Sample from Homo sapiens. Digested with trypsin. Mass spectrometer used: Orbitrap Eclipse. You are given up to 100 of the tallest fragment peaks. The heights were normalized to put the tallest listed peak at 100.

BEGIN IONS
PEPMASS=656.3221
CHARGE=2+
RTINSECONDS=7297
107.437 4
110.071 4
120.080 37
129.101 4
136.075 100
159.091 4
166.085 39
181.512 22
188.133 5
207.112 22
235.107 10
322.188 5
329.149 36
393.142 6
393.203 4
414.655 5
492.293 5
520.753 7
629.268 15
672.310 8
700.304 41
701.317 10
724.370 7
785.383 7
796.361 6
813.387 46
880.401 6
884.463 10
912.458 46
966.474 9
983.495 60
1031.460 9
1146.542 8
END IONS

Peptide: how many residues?
11 residues in total.

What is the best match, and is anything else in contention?
NDYVHALVAYF
Confidence: 99%
Competing matches: none

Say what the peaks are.
immonium Y (136.075), b9 (983.495), b8 (912.458), b7 (813.387), b6 (700.304), y1 (166.085), immonium F (120.080), y2 (329.149), internal AY-CO (207.112), b5 (629.268), internal AY (235.107), a8 (884.463), b9-NH3 (966.474), a6 (672.310), b7-NH3 (796.361), b3 (393.142), internal HAL (322.188), immonium H (110.071)

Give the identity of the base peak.
Peak m/z 136.075 -> immonium Y: the immonium ion of tyrosine.

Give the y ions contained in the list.
y1 and y2.

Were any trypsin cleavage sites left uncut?
No missed cleavages.

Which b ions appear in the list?
b3, b5, b6, b7, b8 and b9.